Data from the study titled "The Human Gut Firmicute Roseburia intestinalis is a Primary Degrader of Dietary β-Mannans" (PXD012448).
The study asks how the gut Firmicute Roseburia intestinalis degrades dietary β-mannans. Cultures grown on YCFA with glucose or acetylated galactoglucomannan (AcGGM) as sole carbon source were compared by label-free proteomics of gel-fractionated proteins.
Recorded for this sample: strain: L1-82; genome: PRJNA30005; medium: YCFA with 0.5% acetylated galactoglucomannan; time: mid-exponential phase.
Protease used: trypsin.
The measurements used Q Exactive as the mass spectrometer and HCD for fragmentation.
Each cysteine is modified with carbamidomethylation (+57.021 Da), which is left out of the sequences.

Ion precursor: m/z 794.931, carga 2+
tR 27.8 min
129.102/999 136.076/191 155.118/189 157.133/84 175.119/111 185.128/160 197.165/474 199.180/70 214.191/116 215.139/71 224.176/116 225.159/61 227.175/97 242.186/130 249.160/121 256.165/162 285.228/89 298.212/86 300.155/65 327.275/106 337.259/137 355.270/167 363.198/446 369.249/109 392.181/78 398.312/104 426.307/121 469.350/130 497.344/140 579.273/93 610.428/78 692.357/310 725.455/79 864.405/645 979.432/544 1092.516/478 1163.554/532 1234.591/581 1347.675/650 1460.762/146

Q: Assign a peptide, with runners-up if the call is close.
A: KILAALDGDITDSTR (0.99)

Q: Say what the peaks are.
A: 157.133 int LA-CO, 175.119 y1, 185.128 int LA, 199.180 int IL-CO, 214.191 a2, 215.139 int IT, 224.176 b2-H2O, 225.159 b2-NH3, 227.175 int IL, 242.186 b2, 256.165 int LAA, 298.212 int ILA, 300.155 int ALD, 327.275 a3, 337.259 b3-H2O, 355.270 b3, 363.198 y3, 369.249 int ILAA, 398.312 a4, 426.307 b4, 469.350 a5, 497.344 b5, 579.273 y5, 610.428 b6, 692.357 y6, 725.455 b7, 864.405 y8, 979.432 y9, 1092.516 y10, 1163.554 y11, 1234.591 y12, 1347.675 y13, 1460.762 y14

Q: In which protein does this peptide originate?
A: Membrane-associated protease 1 (RIL182_02785, C7GEE9), residues 49 to 63.